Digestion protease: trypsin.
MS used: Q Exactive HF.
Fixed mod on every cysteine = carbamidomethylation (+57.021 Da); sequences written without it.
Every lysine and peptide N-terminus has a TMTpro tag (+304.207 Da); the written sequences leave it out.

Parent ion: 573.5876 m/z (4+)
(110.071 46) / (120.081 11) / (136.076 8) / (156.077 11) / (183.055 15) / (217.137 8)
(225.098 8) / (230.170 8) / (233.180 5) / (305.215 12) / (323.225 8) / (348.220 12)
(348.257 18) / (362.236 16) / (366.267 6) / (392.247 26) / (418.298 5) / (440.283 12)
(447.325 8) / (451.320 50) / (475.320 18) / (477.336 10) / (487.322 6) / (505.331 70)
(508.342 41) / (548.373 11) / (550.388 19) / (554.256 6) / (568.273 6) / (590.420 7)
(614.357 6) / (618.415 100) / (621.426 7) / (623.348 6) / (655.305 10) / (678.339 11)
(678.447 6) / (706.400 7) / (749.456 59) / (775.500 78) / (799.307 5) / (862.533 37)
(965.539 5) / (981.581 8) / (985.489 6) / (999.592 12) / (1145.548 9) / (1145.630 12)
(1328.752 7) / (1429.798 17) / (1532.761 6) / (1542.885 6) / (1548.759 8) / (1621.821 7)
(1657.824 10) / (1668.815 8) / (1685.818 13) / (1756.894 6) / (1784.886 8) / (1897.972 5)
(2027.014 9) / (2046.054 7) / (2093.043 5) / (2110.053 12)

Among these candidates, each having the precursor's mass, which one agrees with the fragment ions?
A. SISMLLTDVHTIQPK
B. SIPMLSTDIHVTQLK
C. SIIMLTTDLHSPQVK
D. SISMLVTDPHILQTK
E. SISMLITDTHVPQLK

SIIMLTTDLHSPQVK, choice C.

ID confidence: 99%
Fragment ions: 110.07: Imm-H; 225.10: int(HS); 305.22: tag ion; 392.25: b1; 451.32: y1; 477.34: a2; 487.32: b2-H2O; 505.33: b2; 550.39: y2; 590.42: a3; 614.36: y8^2; 618.42: b3; 678.45: y3; 706.40: b10-H2O^2; 749.46: b4; 775.50: y4; 862.53: b5; 981.58: y6-H2O; 999.59: y6; 1328.75: y9; 1429.80: b10; 1542.89: y11